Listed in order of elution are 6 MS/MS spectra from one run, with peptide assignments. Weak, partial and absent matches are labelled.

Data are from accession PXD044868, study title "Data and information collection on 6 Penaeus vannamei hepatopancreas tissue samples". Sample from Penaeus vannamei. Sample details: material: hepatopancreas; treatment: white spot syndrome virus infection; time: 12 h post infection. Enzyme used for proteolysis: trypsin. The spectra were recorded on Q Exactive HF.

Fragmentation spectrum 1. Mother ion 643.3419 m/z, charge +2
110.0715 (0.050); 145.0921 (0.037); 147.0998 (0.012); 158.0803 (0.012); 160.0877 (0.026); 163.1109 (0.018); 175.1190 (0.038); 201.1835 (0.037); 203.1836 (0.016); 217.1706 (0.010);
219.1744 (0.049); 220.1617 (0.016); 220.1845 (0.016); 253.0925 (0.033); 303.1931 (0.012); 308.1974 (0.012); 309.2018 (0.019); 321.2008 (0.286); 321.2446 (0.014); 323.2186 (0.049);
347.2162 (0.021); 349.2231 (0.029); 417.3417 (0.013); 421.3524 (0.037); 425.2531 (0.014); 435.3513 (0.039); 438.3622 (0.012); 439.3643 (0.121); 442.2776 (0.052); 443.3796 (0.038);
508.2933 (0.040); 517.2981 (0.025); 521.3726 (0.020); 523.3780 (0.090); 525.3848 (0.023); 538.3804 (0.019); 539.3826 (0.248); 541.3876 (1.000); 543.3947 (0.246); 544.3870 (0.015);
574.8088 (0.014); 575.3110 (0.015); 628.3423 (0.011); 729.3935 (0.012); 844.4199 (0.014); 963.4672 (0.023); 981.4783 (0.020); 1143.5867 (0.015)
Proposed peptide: (itraq8)-HDTGEPIGR
Confidence: fairly confident
Fragment matches:
110.0715 (0.050) imm. H; 145.0921 (0.037) ?; 147.0998 (0.012) ?; 158.0803 (0.012) ?; 160.0877 (0.026) ?; 163.1109 (0.018) ?; 175.1190 (0.038) y1; 201.1835 (0.037) ?; 203.1836 (0.016) ?; 217.1706 (0.010) ?;
219.1744 (0.049) ?; 220.1617 (0.016) ?; 220.1845 (0.016) ?; 253.0925 (0.033) ?; 303.1931 (0.012) ?; 308.1974 (0.012) ?; 309.2018 (0.019) ?; 321.2008 (0.286) ?; 321.2446 (0.014) ?; 323.2186 (0.049) ?;
347.2162 (0.021) ?; 349.2231 (0.029) ?; 417.3417 (0.013) ?; 421.3524 (0.037) ?; 425.2531 (0.014) y4-NH3; 435.3513 (0.039) ?; 438.3622 (0.012) ?; 439.3643 (0.121) ?; 442.2776 (0.052) b1; 443.3796 (0.038) ?;
508.2933 (0.040) ?; 517.2981 (0.025) ?; 521.3726 (0.020) ?; 523.3780 (0.090) ?; 525.3848 (0.023) ?; 538.3804 (0.019) ?; 539.3826 (0.248) ?; 541.3876 (1.000) ?; 543.3947 (0.246) ?; 544.3870 (0.015) ?;
574.8088 (0.014) ?; 575.3110 (0.015) ?; 628.3423 (0.011) y6; 729.3935 (0.012) y7; 844.4199 (0.014) b5; 963.4672 (0.023) ?; 981.4783 (0.020) ?; 1143.5867 (0.015) ?

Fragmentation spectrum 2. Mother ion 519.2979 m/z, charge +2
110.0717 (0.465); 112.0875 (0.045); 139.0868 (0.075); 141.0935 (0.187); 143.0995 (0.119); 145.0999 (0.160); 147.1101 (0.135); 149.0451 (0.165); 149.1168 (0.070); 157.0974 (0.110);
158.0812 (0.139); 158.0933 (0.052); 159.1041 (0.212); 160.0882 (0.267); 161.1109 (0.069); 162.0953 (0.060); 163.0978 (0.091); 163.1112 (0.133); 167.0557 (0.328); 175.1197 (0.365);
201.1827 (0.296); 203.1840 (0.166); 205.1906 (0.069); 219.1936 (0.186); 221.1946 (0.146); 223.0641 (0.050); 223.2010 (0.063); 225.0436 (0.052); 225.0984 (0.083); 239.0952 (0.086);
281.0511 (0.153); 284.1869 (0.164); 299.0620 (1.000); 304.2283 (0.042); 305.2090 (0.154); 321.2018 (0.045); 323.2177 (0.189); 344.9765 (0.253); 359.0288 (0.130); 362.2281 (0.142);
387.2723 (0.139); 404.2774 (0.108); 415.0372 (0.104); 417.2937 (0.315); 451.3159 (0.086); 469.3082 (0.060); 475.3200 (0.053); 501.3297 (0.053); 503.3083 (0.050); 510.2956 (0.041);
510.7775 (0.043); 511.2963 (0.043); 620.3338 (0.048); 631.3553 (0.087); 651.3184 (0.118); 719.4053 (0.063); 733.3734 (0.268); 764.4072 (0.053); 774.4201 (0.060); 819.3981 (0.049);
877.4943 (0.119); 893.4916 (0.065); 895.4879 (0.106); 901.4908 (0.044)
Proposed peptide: (itraq8)-GSSDLVR
Confidence: leaning
Fragment matches:
110.0717 (0.465) ?; 112.0875 (0.045) imm. R-NH3; 139.0868 (0.075) ?; 141.0935 (0.187) ?; 143.0995 (0.119) ?; 145.0999 (0.160) ?; 147.1101 (0.135) ?; 149.0451 (0.165) ?; 149.1168 (0.070) ?; 157.0974 (0.110) ?;
158.0812 (0.139) ?; 158.0933 (0.052) y1-NH3; 159.1041 (0.212) ?; 160.0882 (0.267) ?; 161.1109 (0.069) ?; 162.0953 (0.060) ?; 163.0978 (0.091) ?; 163.1112 (0.133) ?; 167.0557 (0.328) ?; 175.1197 (0.365) y1;
201.1827 (0.296) ?; 203.1840 (0.166) ?; 205.1906 (0.069) ?; 219.1936 (0.186) ?; 221.1946 (0.146) ?; 223.0641 (0.050) ?; 223.2010 (0.063) ?; 225.0436 (0.052) ?; 225.0984 (0.083) ?; 239.0952 (0.086) ?;
281.0511 (0.153) ?; 284.1869 (0.164) ?; 299.0620 (1.000) ?; 304.2283 (0.042) ?; 305.2090 (0.154) ?; 321.2018 (0.045) ?; 323.2177 (0.189) ?; 344.9765 (0.253) ?; 359.0288 (0.130) ?; 362.2281 (0.142) b1;
387.2723 (0.139) y3; 404.2774 (0.108) ?; 415.0372 (0.104) ?; 417.2937 (0.315) ?; 451.3159 (0.086) ?; 469.3082 (0.060) ?; 475.3200 (0.053) ?; 501.3297 (0.053) ?; 503.3083 (0.050) ?; 510.2956 (0.041) p-H2O++;
510.7775 (0.043) p-NH3++; 511.2963 (0.043) ?; 620.3338 (0.048) ?; 631.3553 (0.087) ?; 651.3184 (0.118) b4; 719.4053 (0.063) ?; 733.3734 (0.268) ?; 764.4072 (0.053) b5; 774.4201 (0.060) ?; 819.3981 (0.049) ?;
877.4943 (0.119) ?; 893.4916 (0.065) ?; 895.4879 (0.106) ?; 901.4908 (0.044) ?

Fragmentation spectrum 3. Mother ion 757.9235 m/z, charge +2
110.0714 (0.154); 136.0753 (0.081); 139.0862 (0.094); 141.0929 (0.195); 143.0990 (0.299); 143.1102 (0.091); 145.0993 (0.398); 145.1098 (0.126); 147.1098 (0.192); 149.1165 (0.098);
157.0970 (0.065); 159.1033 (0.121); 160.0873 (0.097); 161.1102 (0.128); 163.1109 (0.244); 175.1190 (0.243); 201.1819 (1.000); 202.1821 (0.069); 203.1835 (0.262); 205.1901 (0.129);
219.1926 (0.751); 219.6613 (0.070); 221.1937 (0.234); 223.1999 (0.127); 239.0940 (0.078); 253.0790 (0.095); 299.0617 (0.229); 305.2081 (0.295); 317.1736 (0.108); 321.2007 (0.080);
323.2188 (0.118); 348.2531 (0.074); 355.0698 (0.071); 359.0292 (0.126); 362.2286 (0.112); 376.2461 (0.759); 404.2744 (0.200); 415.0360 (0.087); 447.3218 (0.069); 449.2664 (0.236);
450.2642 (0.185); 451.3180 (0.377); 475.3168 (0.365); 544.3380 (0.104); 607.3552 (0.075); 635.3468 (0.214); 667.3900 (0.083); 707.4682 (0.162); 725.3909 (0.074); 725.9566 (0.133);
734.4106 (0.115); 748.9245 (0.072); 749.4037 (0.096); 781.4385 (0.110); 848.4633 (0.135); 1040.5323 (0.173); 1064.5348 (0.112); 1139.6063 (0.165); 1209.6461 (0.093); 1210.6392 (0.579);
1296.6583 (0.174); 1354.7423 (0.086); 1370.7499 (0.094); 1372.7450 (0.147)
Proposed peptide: (itraq8)-AVC(cam)VNSEK(itraq8)
Confidence: confident
Fragment matches:
110.0714 (0.154) ?; 136.0753 (0.081) ?; 139.0862 (0.094) ?; 141.0929 (0.195) ?; 143.0990 (0.299) ?; 143.1102 (0.091) ?; 145.0993 (0.398) ?; 145.1098 (0.126) ?; 147.1098 (0.192) ?; 149.1165 (0.098) ?;
157.0970 (0.065) ?; 159.1033 (0.121) ?; 160.0873 (0.097) ?; 161.1102 (0.128) ?; 163.1109 (0.244) ?; 175.1190 (0.243) ?; 201.1819 (1.000) ?; 202.1821 (0.069) ?; 203.1835 (0.262) ?; 205.1901 (0.129) ?;
219.1926 (0.751) ?; 219.6613 (0.070) ?; 221.1937 (0.234) ?; 223.1999 (0.127) ?; 239.0940 (0.078) ?; 253.0790 (0.095) ?; 299.0617 (0.229) ?; 305.2081 (0.295) ?; 317.1736 (0.108) ?; 321.2007 (0.080) ?;
323.2188 (0.118) ?; 348.2531 (0.074) a1; 355.0698 (0.071) ?; 359.0292 (0.126) ?; 362.2286 (0.112) ?; 376.2461 (0.759) b1; 404.2744 (0.200) ?; 415.0360 (0.087) ?; 447.3218 (0.069) a2; 449.2664 (0.236) ?;
450.2642 (0.185) ?; 451.3180 (0.377) y1; 475.3168 (0.365) b2; 544.3380 (0.104) ?; 607.3552 (0.075) a3; 635.3468 (0.214) b3; 667.3900 (0.083) y3; 707.4682 (0.162) ?; 725.3909 (0.074) ?; 725.9566 (0.133) ?;
734.4106 (0.115) b4; 748.9245 (0.072) p-H2O++; 749.4037 (0.096) p-NH3++; 781.4385 (0.110) y4; 848.4633 (0.135) b5; 1040.5323 (0.173) y6; 1064.5348 (0.112) b7; 1139.6063 (0.165) y7; 1209.6461 (0.093) ?; 1210.6392 (0.579) ?;
1296.6583 (0.174) ?; 1354.7423 (0.086) ?; 1370.7499 (0.094) ?; 1372.7450 (0.147) ?

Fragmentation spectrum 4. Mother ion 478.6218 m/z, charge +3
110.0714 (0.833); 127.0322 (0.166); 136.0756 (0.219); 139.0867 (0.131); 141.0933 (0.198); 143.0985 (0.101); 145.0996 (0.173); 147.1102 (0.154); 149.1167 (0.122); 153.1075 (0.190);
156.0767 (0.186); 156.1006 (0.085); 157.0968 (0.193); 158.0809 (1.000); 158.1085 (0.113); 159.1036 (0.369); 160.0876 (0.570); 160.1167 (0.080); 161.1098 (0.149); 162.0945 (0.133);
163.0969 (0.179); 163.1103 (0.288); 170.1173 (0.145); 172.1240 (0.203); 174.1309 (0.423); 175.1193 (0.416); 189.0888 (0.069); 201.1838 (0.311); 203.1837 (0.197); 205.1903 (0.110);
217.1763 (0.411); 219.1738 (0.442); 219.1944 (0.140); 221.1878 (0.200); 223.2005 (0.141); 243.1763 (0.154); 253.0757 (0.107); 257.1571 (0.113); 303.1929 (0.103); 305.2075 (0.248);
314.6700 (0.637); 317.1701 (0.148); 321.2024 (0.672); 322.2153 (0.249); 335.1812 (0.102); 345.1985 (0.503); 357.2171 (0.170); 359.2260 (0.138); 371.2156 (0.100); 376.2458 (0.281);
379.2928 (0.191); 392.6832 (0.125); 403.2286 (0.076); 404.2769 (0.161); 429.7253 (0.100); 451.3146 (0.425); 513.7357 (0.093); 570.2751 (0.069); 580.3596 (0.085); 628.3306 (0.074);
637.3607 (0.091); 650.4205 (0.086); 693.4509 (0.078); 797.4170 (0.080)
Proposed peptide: (itraq8)-AHDLLEK(itraq8)
Confidence: fairly confident
Fragment matches:
110.0714 (0.833) imm. H; 127.0322 (0.166) ?; 136.0756 (0.219) ?; 139.0867 (0.131) ?; 141.0933 (0.198) ?; 143.0985 (0.101) ?; 145.0996 (0.173) ?; 147.1102 (0.154) ?; 149.1167 (0.122) ?; 153.1075 (0.190) ?;
156.0767 (0.186) ?; 156.1006 (0.085) ?; 157.0968 (0.193) ?; 158.0809 (1.000) ?; 158.1085 (0.113) ?; 159.1036 (0.369) ?; 160.0876 (0.570) ?; 160.1167 (0.080) ?; 161.1098 (0.149) ?; 162.0945 (0.133) ?;
163.0969 (0.179) ?; 163.1103 (0.288) ?; 170.1173 (0.145) ?; 172.1240 (0.203) ?; 174.1309 (0.423) ?; 175.1193 (0.416) ?; 189.0888 (0.069) ?; 201.1838 (0.311) ?; 203.1837 (0.197) ?; 205.1903 (0.110) ?;
217.1763 (0.411) ?; 219.1738 (0.442) ?; 219.1944 (0.140) ?; 221.1878 (0.200) ?; 223.2005 (0.141) ?; 243.1763 (0.154) ?; 253.0757 (0.107) ?; 257.1571 (0.113) b2++; 303.1929 (0.103) ?; 305.2075 (0.248) ?;
314.6700 (0.637) b3++; 317.1701 (0.148) ?; 321.2024 (0.672) ?; 322.2153 (0.249) ?; 335.1812 (0.102) ?; 345.1985 (0.503) ?; 357.2171 (0.170) ?; 359.2260 (0.138) ?; 371.2156 (0.100) b4++; 376.2458 (0.281) b1;
379.2928 (0.191) ?; 392.6832 (0.125) ?; 403.2286 (0.076) ?; 404.2769 (0.161) ?; 429.7253 (0.100) ?; 451.3146 (0.425) y1; 513.7357 (0.093) ?; 570.2751 (0.069) ?; 580.3596 (0.085) y2; 628.3306 (0.074) b3;
637.3607 (0.091) ?; 650.4205 (0.086) ?; 693.4509 (0.078) y3; 797.4170 (0.080) ?

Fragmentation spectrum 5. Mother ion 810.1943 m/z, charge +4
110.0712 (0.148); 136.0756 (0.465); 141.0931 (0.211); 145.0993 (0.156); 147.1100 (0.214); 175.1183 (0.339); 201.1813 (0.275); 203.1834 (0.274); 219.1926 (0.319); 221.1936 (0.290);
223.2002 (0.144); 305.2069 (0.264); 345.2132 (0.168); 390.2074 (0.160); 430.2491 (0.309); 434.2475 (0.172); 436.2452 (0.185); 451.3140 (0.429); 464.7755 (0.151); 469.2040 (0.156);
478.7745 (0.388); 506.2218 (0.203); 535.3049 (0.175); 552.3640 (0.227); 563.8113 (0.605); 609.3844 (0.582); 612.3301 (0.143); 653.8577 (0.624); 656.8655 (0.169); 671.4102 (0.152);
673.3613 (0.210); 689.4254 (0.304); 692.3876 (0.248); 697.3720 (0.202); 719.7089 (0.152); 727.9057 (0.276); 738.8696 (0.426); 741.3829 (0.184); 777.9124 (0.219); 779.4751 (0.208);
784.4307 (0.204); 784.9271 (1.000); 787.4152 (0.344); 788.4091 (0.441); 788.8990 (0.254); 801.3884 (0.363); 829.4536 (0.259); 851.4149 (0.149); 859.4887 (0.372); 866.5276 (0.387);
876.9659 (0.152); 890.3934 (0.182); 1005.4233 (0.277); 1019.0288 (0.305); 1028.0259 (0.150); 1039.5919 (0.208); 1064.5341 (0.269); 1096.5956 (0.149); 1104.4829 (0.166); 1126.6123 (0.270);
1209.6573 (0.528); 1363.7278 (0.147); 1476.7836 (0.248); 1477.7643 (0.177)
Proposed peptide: (itraq8)-MSK(itraq8)EEVAANPSSGGTFAVSGLGTK(itraq8)
Confidence: fairly confident
Fragment matches:
110.0712 (0.148) ?; 136.0756 (0.465) ?; 141.0931 (0.211) ?; 145.0993 (0.156) ?; 147.1100 (0.214) ?; 175.1183 (0.339) ?; 201.1813 (0.275) ?; 203.1834 (0.274) ?; 219.1926 (0.319) ?; 221.1936 (0.290) ?;
223.2002 (0.144) ?; 305.2069 (0.264) ?; 345.2132 (0.168) ?; 390.2074 (0.160) ?; 430.2491 (0.309) ?; 434.2475 (0.172) ?; 436.2452 (0.185) b1; 451.3140 (0.429) y1; 464.7755 (0.151) ?; 469.2040 (0.156) ?;
478.7745 (0.388) ?; 506.2218 (0.203) ?; 535.3049 (0.175) ?; 552.3640 (0.227) y2; 563.8113 (0.605) ?; 609.3844 (0.582) y3; 612.3301 (0.143) ?; 653.8577 (0.624) ?; 656.8655 (0.169) b6++; 671.4102 (0.152) ?;
673.3613 (0.210) ?; 689.4254 (0.304) ?; 692.3876 (0.248) b7++; 697.3720 (0.202) ?; 719.7089 (0.152) ?; 727.9057 (0.276) b8++; 738.8696 (0.426) ?; 741.3829 (0.184) ?; 777.9124 (0.219) y14-H2O++; 779.4751 (0.208) y5;
784.4307 (0.204) ?; 784.9271 (1.000) b9++; 787.4152 (0.344) ?; 788.4091 (0.441) ?; 788.8990 (0.254) ?; 801.3884 (0.363) ?; 829.4536 (0.259) ?; 851.4149 (0.149) ?; 859.4887 (0.372) ?; 866.5276 (0.387) y6;
876.9659 (0.152) b11++; 890.3934 (0.182) ?; 1005.4233 (0.277) ?; 1019.0288 (0.305) b15-H2O++; 1028.0259 (0.150) b15++; 1039.5919 (0.208) ?; 1064.5341 (0.269) ?; 1096.5956 (0.149) ?; 1104.4829 (0.166) ?; 1126.6123 (0.270) ?;
1209.6573 (0.528) ?; 1363.7278 (0.147) ?; 1476.7836 (0.248) ?; 1477.7643 (0.177) ?

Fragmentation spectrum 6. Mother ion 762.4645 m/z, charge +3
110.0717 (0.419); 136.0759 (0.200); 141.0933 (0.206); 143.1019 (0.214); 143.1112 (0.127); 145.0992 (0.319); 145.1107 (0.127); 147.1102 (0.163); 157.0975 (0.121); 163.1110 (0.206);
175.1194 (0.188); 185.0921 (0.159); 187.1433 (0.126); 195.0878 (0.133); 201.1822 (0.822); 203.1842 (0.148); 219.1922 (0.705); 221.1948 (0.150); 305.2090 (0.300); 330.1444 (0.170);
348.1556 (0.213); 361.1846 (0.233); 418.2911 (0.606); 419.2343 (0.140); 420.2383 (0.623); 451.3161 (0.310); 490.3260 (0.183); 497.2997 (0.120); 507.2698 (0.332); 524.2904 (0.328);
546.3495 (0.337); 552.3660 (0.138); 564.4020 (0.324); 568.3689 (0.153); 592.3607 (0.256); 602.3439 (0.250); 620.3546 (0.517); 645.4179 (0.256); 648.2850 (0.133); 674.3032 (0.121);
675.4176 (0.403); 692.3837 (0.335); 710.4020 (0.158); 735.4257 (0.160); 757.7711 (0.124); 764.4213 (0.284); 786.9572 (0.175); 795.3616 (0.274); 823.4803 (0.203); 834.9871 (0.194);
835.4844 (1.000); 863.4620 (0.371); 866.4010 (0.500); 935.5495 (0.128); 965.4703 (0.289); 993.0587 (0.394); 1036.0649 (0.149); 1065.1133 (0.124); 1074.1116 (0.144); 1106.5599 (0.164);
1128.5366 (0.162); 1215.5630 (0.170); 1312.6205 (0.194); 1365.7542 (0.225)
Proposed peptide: (itraq8)-K(itraq8)LEVGVDIGVDTK(itraq8)
Confidence: fairly confident
Fragment matches:
110.0717 (0.419) ?; 136.0759 (0.200) ?; 141.0933 (0.206) ?; 143.1019 (0.214) ?; 143.1112 (0.127) ?; 145.0992 (0.319) ?; 145.1107 (0.127) ?; 147.1102 (0.163) ?; 157.0975 (0.121) ?; 163.1110 (0.206) ?;
175.1194 (0.188) ?; 185.0921 (0.159) ?; 187.1433 (0.126) ?; 195.0878 (0.133) ?; 201.1822 (0.822) ?; 203.1842 (0.148) ?; 219.1922 (0.705) ?; 221.1948 (0.150) ?; 305.2090 (0.300) ?; 330.1444 (0.170) ?;
348.1556 (0.213) ?; 361.1846 (0.233) ?; 418.2911 (0.606) ?; 419.2343 (0.140) ?; 420.2383 (0.623) ?; 451.3161 (0.310) y1; 490.3260 (0.183) b3++; 497.2997 (0.120) ?; 507.2698 (0.332) ?; 524.2904 (0.328) ?;
546.3495 (0.337) ?; 552.3660 (0.138) y2; 564.4020 (0.324) ?; 568.3689 (0.153) b5++; 592.3607 (0.256) ?; 602.3439 (0.250) ?; 620.3546 (0.517) ?; 645.4179 (0.256) ?; 648.2850 (0.133) ?; 674.3032 (0.121) ?;
675.4176 (0.403) b7++; 692.3837 (0.335) ?; 710.4020 (0.158) ?; 735.4257 (0.160) ?; 757.7711 (0.124) ?; 764.4213 (0.284) ?; 786.9572 (0.175) ?; 795.3616 (0.274) ?; 823.4803 (0.203) y5; 834.9871 (0.194) ?;
835.4844 (1.000) ?; 863.4620 (0.371) ?; 866.4010 (0.500) ?; 935.5495 (0.128) ?; 965.4703 (0.289) ?; 993.0587 (0.394) ?; 1036.0649 (0.149) ?; 1065.1133 (0.124) ?; 1074.1116 (0.144) ?; 1106.5599 (0.164) ?;
1128.5366 (0.162) ?; 1215.5630 (0.170) ?; 1312.6205 (0.194) ?; 1365.7542 (0.225) ?